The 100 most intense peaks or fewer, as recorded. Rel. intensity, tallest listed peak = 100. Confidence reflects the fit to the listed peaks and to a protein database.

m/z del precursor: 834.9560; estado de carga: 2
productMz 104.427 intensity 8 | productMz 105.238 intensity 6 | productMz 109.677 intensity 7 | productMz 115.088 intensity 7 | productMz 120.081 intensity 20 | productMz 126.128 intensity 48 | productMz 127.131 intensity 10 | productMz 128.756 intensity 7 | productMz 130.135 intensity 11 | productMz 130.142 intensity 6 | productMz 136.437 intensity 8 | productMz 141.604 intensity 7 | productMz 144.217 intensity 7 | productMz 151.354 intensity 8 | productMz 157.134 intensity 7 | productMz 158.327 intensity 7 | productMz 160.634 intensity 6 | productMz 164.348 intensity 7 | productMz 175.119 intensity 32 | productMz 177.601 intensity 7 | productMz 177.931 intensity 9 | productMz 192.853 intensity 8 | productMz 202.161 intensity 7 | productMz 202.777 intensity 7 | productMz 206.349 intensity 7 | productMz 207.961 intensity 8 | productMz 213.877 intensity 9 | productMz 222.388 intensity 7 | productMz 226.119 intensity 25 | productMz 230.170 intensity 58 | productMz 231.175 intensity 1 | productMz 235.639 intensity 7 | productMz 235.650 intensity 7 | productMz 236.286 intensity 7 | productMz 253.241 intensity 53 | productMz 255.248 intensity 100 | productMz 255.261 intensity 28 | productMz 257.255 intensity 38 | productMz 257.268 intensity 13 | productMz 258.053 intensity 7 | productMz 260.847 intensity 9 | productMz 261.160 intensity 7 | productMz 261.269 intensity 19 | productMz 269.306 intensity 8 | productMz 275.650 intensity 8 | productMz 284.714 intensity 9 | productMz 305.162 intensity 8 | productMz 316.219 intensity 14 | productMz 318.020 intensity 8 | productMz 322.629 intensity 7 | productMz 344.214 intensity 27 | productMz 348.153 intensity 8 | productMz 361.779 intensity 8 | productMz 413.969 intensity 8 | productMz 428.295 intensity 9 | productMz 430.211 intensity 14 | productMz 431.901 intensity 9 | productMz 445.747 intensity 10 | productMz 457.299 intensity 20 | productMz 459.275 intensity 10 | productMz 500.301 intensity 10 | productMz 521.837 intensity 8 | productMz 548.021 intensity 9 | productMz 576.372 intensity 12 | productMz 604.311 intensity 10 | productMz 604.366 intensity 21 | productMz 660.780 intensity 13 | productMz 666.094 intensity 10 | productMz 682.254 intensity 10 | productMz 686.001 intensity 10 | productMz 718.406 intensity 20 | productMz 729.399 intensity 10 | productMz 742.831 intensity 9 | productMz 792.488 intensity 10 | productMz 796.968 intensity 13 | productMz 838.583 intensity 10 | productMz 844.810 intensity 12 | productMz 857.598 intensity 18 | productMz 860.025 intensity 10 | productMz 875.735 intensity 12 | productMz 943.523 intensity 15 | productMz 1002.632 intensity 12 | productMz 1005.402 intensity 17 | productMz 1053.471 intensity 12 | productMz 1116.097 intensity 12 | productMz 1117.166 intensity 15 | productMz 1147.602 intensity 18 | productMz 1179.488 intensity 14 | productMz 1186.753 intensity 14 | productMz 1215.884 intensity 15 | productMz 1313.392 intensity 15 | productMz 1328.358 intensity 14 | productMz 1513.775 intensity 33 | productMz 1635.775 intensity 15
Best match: (+229.16)-NLFNPQFGSIFR
Confidence: very high
Monoisotopic mass: 1667.8987 Da
Intensity explained: 26%
Cleavages seen: 7 of 11
Protein: 5'-nucleotidase domain containing 2 (A0A3Q2DHY9)
Explained peaks:
120.081 Imm-F
126.128 tag reporter
127.131 tag reporter
130.135 tag reporter
130.142 tag reporter
175.119 y1
230.170 intact tag
231.175 intact tag iso1
305.162 y2-NH3
316.219 a1
344.214 b1
457.299 b2
576.372 a3
604.366 b3
718.406 b4
943.523 b6
1147.602 b8

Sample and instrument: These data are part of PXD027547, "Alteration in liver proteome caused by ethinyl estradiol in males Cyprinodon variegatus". Derived from Cyprinodon variegatus. The sample: run type: fraction series; material: liver; sex: male; TMT mix: 5 ethinyl estradiol 100 ng/L pools and 5 solvent control (DMSO) pools; time: 7 days exposure. Digestion enzyme: trypsin. MS instrument: LTQ Orbitrap Elite.